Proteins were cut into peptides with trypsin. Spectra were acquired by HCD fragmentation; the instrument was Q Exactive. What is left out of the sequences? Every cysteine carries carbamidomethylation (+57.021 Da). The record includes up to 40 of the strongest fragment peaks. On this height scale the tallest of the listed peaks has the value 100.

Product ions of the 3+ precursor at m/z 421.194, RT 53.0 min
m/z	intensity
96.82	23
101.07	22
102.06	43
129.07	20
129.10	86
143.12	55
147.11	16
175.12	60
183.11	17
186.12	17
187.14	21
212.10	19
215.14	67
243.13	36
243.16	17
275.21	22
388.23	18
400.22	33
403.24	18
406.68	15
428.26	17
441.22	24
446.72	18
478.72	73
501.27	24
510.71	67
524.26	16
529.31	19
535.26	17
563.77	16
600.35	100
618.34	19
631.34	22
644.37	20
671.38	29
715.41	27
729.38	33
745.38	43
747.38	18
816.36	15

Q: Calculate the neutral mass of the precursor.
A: Result 1260.560 Da; calc: (m/z − 1.00728) × 3.

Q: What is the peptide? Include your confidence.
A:
#1 AGLGM[Oxidation]EVM[Oxidation]HER [confident]

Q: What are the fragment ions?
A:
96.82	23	?
101.07	22	a2
102.06	43	imm(E)
129.07	20	b2
129.10	86	?
143.12	55	?
147.11	16	?
175.12	60	y1
183.11	17	?
186.12	17	?
187.14	21	?
212.10	19	?
215.14	67	?
243.13	36	?
243.16	17	?
275.21	22	?
388.23	18	?
400.22	33	?
403.24	18	?
406.68	15	?
428.26	17	?
441.22	24	y3
446.72	18	?
478.72	73	y8-CH4SO++
501.27	24	?
510.71	67	y8++
524.26	16	y4-CH4SO
529.31	19	?
535.26	17	?
563.77	16	?
600.35	100	?
618.34	19	?
631.34	22	?
644.37	20	?
671.38	29	?
715.41	27	?
729.38	33	?
745.38	43	?
747.38	18	?
816.36	15	y6